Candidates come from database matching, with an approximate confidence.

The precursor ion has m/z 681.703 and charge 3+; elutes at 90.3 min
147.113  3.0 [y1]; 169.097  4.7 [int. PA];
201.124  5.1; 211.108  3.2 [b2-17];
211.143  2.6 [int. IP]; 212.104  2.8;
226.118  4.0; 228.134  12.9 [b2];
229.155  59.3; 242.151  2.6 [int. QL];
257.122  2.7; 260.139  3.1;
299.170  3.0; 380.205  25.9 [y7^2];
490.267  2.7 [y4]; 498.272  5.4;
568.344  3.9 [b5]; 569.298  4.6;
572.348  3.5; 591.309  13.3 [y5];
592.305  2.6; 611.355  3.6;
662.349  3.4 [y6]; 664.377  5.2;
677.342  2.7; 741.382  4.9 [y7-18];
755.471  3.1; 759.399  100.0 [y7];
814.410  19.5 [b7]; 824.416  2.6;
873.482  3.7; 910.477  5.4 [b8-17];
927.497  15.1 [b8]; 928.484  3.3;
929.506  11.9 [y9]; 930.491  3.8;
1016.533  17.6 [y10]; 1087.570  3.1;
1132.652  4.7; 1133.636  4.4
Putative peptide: VQLNLMDLVSGIPATQSQK via the M+1 peak (probable)
Modifications: none
Formula: C88H152N24O29S
Explained intensity: 65%

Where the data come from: The sample was taken from Homo sapiens. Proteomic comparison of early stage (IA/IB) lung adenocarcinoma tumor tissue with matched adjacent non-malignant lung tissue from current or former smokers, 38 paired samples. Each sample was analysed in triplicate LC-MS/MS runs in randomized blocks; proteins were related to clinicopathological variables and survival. The sample: material: lung tissue; clinical group: adjacent non-malignant lung tissue; method: nanoLC-MS/MS, Q Exactive Plus, data-dependent, label-free. The protein sample was treated with trypsin for digestion. For these spectra the fragmentation method was HCD.